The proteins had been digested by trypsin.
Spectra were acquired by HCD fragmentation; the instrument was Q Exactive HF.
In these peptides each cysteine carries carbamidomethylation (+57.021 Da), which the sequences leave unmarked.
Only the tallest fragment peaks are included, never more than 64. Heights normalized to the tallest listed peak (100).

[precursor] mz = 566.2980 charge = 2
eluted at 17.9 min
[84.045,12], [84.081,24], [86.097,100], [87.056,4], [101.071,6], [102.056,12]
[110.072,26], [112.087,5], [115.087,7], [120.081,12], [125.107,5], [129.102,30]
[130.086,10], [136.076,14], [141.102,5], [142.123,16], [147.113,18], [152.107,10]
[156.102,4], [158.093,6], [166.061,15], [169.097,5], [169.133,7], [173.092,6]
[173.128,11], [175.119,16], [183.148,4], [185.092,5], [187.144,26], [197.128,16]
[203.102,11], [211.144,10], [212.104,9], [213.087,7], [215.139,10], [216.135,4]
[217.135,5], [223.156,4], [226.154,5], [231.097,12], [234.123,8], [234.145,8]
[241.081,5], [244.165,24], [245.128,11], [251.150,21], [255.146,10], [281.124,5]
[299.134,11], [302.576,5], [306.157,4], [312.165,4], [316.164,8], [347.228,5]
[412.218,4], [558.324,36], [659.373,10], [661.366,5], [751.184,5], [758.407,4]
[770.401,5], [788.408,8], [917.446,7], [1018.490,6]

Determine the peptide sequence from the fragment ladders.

The precursor sits at m/z 566.2980 with charge 2+, so the neutral mass is 1130.581 Da.

y ladder from the C-terminus, baseline water + proton = 19.018:
y1 147.113: +128.095 = K
y3 347.228: +200.115 = a gap that may be L/I + S, or T + V (this step gives no order)
y5 558.324: +211.096 = a gap that may be N + P (this step gives no order)
y6 659.373: +101.049 = T
y7 788.408: +129.035 = E
y8 917.446: +129.038 = E
y9 1018.490: +101.044 = T
Intact peptide (MH+) less the final y ion: 113.10 = L/I

So far the sequence reads LTEET[gap 211.096][gap 200.115]K, with masses in place of the unread parts. L = Leu or Ile.

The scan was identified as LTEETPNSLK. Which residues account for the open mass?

Gap 211.096 -> PN (211.096)
Gap 200.115 -> SL (200.116)
Peptide mass: 1130.582 Da (calculated).

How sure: 0.98
Peak annotations: 147.11 (y1), 347.23 (y3), 558.32 (y5), 659.37 (y6), 788.41 (y7), 917.45 (y8), 1018.49 (y9), 215.14 (b2), 129.10 (y1-H2O), 130.09 (y1-NH3), 770.40 (y7-H2O), 197.13 (b2-H2O), 187.14 (a2), 281.12 (int PNS-H2O), 299.13 (int PNS), 412.22 (int PNSL), 84.05 (imm. E-H2O), 84.08 (imm. K-NH3), 86.10 (imm. L/I), 87.06 (imm. N), 102.06 (imm. E)